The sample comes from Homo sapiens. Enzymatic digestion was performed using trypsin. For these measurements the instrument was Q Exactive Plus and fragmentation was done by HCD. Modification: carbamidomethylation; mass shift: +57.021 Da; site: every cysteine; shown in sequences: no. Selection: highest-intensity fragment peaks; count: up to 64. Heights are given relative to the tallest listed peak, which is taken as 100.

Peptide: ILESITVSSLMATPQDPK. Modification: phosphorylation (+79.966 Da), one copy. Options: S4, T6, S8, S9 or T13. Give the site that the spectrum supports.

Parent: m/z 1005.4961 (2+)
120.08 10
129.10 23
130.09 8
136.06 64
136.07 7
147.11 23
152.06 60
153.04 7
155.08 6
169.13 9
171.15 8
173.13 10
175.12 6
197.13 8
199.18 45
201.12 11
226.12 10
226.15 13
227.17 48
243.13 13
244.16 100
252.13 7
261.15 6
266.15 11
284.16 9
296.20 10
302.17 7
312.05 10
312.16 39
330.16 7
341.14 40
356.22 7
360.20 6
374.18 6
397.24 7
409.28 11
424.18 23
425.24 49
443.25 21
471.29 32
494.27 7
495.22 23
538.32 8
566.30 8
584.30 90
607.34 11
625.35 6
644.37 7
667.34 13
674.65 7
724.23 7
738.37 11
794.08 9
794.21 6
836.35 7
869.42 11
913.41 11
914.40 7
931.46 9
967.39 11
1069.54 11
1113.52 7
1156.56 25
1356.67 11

ILESITVSSLMAT[Phospho]PQDPK, with T13 as the site. Placement on T13 fits y7 at 836.35 and y8 at 967.39; placement on S9 does not. Compatible with y7 at 836.35 and y8 at 967.39: T13. Not compatible: S8. Compatible with y7 at 836.35 and y8 at 967.39: T13. Not compatible: T6.

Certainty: 0.99
Ion assignments: 147.11 y1, 244.16 y2, 584.30 y5, 836.35 y7, 967.39 y8, 227.17 b2, 356.22 b3, 129.10 y1-H2O, 130.09 y1-NH3, 226.15 y2-H2O, 566.30 y5-H2O, 667.34 y6-H3PO4, 738.37 y7-H3PO4, 869.42 y8-H3PO4, 1069.54 y10-H3PO4, 1156.56 y11-H3PO4, 1356.67 y13-H3PO4, 425.24 b4-H2O, 538.32 b5-H2O, 199.18 a2, 173.13 internal SI-CO, 201.12 internal SI, 226.12 internal PQ, 243.13 internal LE, 284.16 internal SIT-H2O, 302.17 internal SIT, 312.16 internal LES-H2O, 330.16 internal LES, 341.14 internal PQD